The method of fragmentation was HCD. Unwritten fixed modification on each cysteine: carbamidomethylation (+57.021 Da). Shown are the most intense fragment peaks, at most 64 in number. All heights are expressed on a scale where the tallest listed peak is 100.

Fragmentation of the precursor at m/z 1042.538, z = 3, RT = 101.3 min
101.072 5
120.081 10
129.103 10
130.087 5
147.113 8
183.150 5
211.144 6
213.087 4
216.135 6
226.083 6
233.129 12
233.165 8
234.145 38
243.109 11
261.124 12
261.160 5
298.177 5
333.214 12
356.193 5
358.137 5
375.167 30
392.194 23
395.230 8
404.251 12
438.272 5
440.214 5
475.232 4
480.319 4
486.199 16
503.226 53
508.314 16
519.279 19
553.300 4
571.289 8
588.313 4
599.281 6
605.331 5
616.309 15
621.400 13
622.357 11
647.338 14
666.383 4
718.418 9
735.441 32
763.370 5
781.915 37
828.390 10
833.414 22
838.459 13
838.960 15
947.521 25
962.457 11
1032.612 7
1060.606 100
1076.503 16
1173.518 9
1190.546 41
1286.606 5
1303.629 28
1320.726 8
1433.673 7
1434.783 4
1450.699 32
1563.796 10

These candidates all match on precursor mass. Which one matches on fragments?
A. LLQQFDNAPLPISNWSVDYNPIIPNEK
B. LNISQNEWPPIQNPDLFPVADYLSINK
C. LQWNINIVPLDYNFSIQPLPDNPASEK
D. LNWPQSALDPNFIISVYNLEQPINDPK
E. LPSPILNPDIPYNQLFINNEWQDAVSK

E. Matched ions (b and y): 1 for A, 2 for B, 1 for C, 1 for D and 22 for E.

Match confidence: 0.99
What each peak is:
| m/z | ion |
|---|---|
| 101.072 | immonium Q |
| 120.081 | immonium F |
| 129.103 | y1-H2O |
| 130.087 | y1-NH3 |
| 147.113 | y1 |
| 183.150 | a2 |
| 211.144 | b2 |
| 213.087 | internal-PD |
| 216.135 | y2-H2O |
| 233.129 | internal-PY-CO |
| 233.165 | internal-LF-CO |
| 234.145 | y2 |
| 243.109 | internal-NQ |
| 261.124 | internal-PY |
| 261.160 | internal-LF |
| 298.177 | b3 |
| 333.214 | y3 |
| 356.193 | internal-NQL |
| 358.137 | internal-NNE |
| 375.167 | internal-PYN |
| 395.230 | b4 |
| 404.251 | y4 |
| 438.272 | internal-PILN |
| 440.214 | internal-LNPD |
| 480.319 | a5 |
| 503.226 | internal-PYNQ |
| 508.314 | b5 |
| 519.279 | y5 |
| 616.309 | internal-PYNQL |
| 621.400 | b6 |
| 622.357 | internal-PSPILN |
| 647.338 | y6 |
| 718.418 | b7-NH3 |
| 735.441 | b7 |
| 833.414 | y7 |
| 947.521 | b9 |
| 962.457 | y8 |
| 1032.612 | a10 |
| 1060.606 | b10 |
| 1076.503 | y9 |
| 1173.518 | y10-NH3 |
| 1190.546 | y10 |
| 1286.606 | y11-NH3 |
| 1303.629 | y11 |
| 1320.726 | b12 |
| 1433.673 | y12-NH3 |
| 1450.699 | y12 |
| 1563.796 | y13 |